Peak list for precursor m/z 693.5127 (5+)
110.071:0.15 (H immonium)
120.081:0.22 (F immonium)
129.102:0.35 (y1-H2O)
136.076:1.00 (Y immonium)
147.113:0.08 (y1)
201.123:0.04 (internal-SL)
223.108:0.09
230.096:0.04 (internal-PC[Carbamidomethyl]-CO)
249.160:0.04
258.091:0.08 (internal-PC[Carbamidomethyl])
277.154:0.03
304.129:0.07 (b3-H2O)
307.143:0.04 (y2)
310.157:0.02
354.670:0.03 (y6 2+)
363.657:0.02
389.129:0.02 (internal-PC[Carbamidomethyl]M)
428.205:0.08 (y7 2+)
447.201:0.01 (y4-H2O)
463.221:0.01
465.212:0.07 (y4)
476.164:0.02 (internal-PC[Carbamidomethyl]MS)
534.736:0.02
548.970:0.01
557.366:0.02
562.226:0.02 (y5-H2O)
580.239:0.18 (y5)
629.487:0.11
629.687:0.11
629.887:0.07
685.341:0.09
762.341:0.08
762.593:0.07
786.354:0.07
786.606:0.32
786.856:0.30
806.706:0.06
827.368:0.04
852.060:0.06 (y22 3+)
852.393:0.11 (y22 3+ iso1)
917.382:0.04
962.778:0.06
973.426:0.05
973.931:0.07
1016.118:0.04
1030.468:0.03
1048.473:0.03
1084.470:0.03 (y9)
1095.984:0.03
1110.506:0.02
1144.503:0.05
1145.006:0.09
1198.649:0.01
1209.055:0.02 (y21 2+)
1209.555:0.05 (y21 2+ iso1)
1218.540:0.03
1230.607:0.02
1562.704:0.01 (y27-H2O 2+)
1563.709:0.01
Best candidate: ASYPC[Carbamidomethyl]MSLHGGIDQYDRDSIINDFKN[Deamidated]GTC[Carbamidomethyl]K
Estimated confidence: 90%
Alternatives: -
PTMs: carbamidomethylation on C5, deamidation on N26 and carbamidomethylation on C29 | Molecular formula: C146H223N41O51S3 | Calculated monoisotopic mass: 3462.5279 Da | Bonds covered: 9 of 29 | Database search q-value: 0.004 | Species: Homo sapiens | Precursor neutral mass: 3462.527 Da | Stretches of unproven order: A1-L8, G10-I21, N22-D23, G27-T28

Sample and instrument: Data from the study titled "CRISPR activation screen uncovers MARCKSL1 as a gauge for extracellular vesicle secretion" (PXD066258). Origin (species): Homo sapiens. Proteins were proteolysed with trypsin. Peptide fragmentation: HCD.